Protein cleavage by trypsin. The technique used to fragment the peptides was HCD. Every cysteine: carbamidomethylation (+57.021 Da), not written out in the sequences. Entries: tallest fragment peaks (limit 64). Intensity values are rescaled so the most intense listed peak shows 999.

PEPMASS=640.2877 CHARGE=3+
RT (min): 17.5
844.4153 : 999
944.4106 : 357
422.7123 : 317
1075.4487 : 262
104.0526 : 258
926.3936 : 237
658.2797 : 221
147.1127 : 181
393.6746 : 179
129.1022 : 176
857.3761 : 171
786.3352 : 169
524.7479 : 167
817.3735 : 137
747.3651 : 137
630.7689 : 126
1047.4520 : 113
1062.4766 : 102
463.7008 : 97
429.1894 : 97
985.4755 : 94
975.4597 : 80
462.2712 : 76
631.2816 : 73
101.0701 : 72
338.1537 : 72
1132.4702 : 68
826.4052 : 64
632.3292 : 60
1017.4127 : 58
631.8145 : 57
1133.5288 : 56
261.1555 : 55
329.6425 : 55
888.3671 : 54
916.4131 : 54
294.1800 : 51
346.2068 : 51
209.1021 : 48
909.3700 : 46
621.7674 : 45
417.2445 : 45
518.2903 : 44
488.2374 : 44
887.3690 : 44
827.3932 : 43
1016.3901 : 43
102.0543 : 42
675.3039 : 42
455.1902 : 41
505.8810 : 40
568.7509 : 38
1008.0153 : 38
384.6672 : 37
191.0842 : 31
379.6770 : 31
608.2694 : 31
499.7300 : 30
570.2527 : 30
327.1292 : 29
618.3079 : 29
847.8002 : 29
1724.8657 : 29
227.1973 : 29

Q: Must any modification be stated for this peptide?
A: Yes. On the peptide: acetylation on the N-terminus.

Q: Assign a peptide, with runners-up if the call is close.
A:
1. [+42.0106]-ERNTDQASMPDNTAAQK	secure

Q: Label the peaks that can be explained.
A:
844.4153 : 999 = y8
944.4106 : 357 = b8
422.7123 : 317 = y8²⁺
1075.4487 : 262 = b9
104.0526 : 258 = immonium M
926.3936 : 237 = b8-H2O
658.2797 : 221 = b5
147.1127 : 181 = y1
393.6746 : 179 = b6²⁺
129.1022 : 176 = y1-H2O
857.3761 : 171 = b7
786.3352 : 169 = b6
524.7479 : 167 = none
817.3735 : 137 = none
747.3651 : 137 = y7
630.7689 : 126 = none
1047.4520 : 113 = a9
1062.4766 : 102 = y10
463.7008 : 97 = b8-H2O²⁺
429.1894 : 97 = b7²⁺
985.4755 : 94 = none
975.4597 : 80 = y9
462.2712 : 76 = none
631.2816 : 73 = none
101.0701 : 72 = immonium Q
338.1537 : 72 = none
1132.4702 : 68 = none
826.4052 : 64 = y8-H2O
632.3292 : 60 = y6
1017.4127 : 58 = none
631.8145 : 57 = none
1133.5288 : 56 = y11
261.1555 : 55 = none
329.6425 : 55 = b5²⁺
888.3671 : 54 = none
916.4131 : 54 = a8
294.1800 : 51 = none
346.2068 : 51 = y3
209.1021 : 48 = none
909.3700 : 46 = none
621.7674 : 45 = none
417.2445 : 45 = y4
518.2903 : 44 = y5
488.2374 : 44 = y9²⁺
887.3690 : 44 = none
827.3932 : 43 = y8-NH3
1016.3901 : 43 = none
102.0543 : 42 = immonium E
675.3039 : 42 = none
455.1902 : 41 = none
505.8810 : 40 = none
568.7509 : 38 = none
1008.0153 : 38 = none
384.6672 : 37 = b6-H2O²⁺
191.0842 : 31 = none
379.6770 : 31 = none
608.2694 : 31 = none
499.7300 : 30 = none
570.2527 : 30 = int(PDNTAA)
327.1292 : 29 = int(PDN)
618.3079 : 29 = none
847.8002 : 29 = none
1724.8657 : 29 = none
227.1973 : 29 = none

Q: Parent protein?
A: Myosin-11 (MYH11, P35749), residues 364 to 380; the same sequence is also encoded elsewhere (other genes: 1).

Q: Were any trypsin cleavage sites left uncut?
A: After R2; 1 in total.

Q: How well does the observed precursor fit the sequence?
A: With a calculated m/z of 640.2902, the error comes to -3.9 ppm.

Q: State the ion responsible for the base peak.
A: The ion observed at m/z 844.4153 is y8. It represents the last 8 residues (PDNTAAQK), charge 1+.